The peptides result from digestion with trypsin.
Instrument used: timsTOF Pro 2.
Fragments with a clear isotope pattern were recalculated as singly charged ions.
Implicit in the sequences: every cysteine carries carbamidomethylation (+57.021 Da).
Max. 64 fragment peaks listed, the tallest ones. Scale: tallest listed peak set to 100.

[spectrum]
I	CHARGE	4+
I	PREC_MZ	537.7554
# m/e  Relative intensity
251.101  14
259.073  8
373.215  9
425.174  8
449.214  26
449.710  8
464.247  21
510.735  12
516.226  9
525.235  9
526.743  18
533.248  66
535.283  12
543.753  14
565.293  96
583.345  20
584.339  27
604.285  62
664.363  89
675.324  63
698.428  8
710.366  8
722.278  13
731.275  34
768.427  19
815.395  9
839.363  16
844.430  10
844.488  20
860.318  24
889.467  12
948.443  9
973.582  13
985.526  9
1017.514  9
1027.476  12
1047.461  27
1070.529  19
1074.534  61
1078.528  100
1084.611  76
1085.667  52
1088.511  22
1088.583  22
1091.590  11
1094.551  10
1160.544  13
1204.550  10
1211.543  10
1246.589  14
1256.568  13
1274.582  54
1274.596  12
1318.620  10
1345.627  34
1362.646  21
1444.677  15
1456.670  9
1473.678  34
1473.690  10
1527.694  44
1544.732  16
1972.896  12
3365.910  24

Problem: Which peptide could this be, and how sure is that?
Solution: ASHEEERAHLNAQAACTPR
ID confidence: 0.99

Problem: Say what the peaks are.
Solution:
ion	m/z
y3	373.215
y4	533.248
y5	604.285
y6	675.324
b4	425.174
b7	839.363
b9	1047.461
b10	1160.544
b11	1274.582
b12	1345.627
b12^3	449.214
b13	1473.678
b14	1544.732
y4-NH3	516.226
y17-NH3	1972.896
b11-H2O	1256.568
b13-NH3	1456.670
b14-NH3	1527.694
a11	1246.589

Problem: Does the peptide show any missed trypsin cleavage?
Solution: Yes, 1; the enzyme did not cut after R7.